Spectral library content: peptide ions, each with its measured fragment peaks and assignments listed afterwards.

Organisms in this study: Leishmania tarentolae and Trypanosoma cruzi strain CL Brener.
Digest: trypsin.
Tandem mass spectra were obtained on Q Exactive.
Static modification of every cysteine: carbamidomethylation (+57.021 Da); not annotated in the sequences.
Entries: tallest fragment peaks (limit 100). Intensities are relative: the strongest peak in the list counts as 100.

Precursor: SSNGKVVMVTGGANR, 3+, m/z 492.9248
102.06 3.0
104.05 15.7 "Imm-M"
105.03 17.2
123.04 3.8
129.07 3.4 "int(GA)"
129.10 5.1
147.08 7.9 "a2"
159.08 3.4 "int(TG)"
173.13 2.6
175.07 9.6 "b2"
175.12 8.9 "y1"
178.05 2.5
186.12 2.9 "int(GK)"
199.15 2.3 "int(VV)"
203.12 3.4 "int(VM-CO)"
210.03 13.8
214.03 2.8
216.10 3.7 "int(TGG)"
231.12 3.2 "int(VM)"
240.98 2.9
245.05 7.8
262.88 8.7
262.92 3.6
263.10 4.8
266.96 3.8
279.14 3.8 "y6-H2O++"
281.99 3.1
288.15 4.7 "y6++"
299.99 3.5
308.81 3.3
316.80 3.0
318.79 13.8
330.39 2.6
330.81 2.9
332.81 3.8
336.80 25.7
349.11 3.0
360.20 7.9 "y3"
363.74 8.3
363.79 11.2
366.12 2.8
367.12 12.0
375.76 2.8
381.75 2.9
381.80 17.2
417.22 26.4 "y4"
425.74 4.3
431.75 3.8
457.21 2.9
469.73 9.2
474.24 94.8 "y5"
531.27 3.2
545.30 2.9 "a6"
555.29 4.9 "b6-H2O"
557.28 3.3 "y6-H2O"
558.27 2.8 "y6-NH3"
573.30 17.6 "b6"
575.29 100.0 "y6"
654.35 3.0 "b7-H2O"
656.35 3.8 "y7-H2O"
672.37 34.0 "b7"
674.36 23.2 "y7"
704.34 4.9
785.39 3.2
803.41 41.9 "b8"
805.39 6.7
902.48 8.9 "b9"
904.47 4.7 "y9"
1003.54 3.8
1016.42 2.9
Certainty: high, 99%